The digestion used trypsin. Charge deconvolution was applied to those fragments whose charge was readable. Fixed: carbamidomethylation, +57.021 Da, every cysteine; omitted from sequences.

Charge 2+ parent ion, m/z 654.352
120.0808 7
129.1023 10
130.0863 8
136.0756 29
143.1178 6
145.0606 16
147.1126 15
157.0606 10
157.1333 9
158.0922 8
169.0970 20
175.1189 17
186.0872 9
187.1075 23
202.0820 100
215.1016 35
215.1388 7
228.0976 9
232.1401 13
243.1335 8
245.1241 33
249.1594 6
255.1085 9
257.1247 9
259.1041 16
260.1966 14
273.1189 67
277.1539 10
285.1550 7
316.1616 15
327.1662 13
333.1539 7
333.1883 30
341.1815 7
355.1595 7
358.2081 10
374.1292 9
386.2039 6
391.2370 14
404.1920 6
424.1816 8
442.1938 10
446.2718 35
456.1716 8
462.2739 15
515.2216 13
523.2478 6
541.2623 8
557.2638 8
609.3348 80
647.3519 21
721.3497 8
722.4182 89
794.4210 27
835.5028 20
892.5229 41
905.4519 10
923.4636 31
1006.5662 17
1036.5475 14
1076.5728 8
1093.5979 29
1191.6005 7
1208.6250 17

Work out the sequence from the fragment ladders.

The precursor sits at m/z 654.352 with charge 2+, so the neutral mass is 1306.689 Da.

Series: y; read from: C-terminus; start: water plus a proton (19.018):
y1 175.1189: +156.1011 = R
y2 232.1401: +57.0212 = G
y3 333.1883: +101.0482 = T
y4 446.2718: +113.0835 = L/I
y5 609.3348: +163.0630 = Y
y6 722.4182: +113.0834 = L/I
y7 835.5028: +113.0846 = L/I
y8 892.5229: +57.0201 = G
y9 1006.5662: +114.0433 = N
y10 1093.5979: +87.0317 = S
y11 1208.6250: +115.0271 = D
Last y ion to whole peptide (MH+): 99.07 = V

matched_peptide = VDSNGLLYITGR; calculated_mass = 1306.688 Da. The steps do not tell L from I, so the letters chosen there are not shown by the ladders.

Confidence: secure
Assignments: 175.1189 [y1] | 232.1401 [y2] | 333.1883 [y3] | 446.2718 [y4] | 609.3348 [y5] | 722.4182 [y6] | 835.5028 [y7] | 892.5229 [y8] | 1006.5662 [y9] | 1093.5979 [y10] | 1208.6250 [y11] | 215.1016 [b2] | 158.0922 [y1-NH3] | 316.1616 [y3-NH3] | 1191.6005 [y11-NH3] | 456.1716 [b5-NH3] | 187.1075 [a2] | 202.0820 [int SN] | 215.1388 [int IT] | 249.1594 [int LY-CO] | 259.1041 [int SNG] | 277.1539 [int LY] | 285.1550 [int NGL] | 374.1292 [int DSNG] | 136.0756 [immonium Y]